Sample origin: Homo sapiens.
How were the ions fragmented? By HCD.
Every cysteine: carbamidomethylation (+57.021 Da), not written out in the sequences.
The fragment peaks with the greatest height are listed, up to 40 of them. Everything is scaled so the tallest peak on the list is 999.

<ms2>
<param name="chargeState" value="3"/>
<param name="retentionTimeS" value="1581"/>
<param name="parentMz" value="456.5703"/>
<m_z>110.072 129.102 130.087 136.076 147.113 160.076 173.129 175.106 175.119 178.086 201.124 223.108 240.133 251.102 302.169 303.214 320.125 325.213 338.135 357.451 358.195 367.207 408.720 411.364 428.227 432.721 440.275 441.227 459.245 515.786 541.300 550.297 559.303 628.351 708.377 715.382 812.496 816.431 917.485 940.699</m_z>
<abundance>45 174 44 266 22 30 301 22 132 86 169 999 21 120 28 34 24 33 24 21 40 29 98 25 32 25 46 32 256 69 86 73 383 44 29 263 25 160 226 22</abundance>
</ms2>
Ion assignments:
175.119 y1
303.214 y2
440.275 y3
628.351 y5
715.382 y6
358.195 y6++
816.431 y7
408.720 y7++
917.485 y8
459.245 y8++
515.786 y9++
559.303 y10++
251.102 b2
338.135 b3
550.297 y10-H2O++
320.125 b3-H2O
223.108 a2
173.129 int SL-CO
201.124 int SL
302.169 int SLT
367.207 int THK
110.072 immonium H
136.076 immonium Y
Rank 1: SYSLTTSSTHKR
Probability correct: 0.99
Other candidates: n/a
Modified residues: none; Monoisotopic mass: 1366.6841 Da; Precursor error: +3.6 ppm; Matched intensity: 84%; Neutral mass: 1366.689 Da; Order not fixed by the main ion series: S1-Y2, S8-T9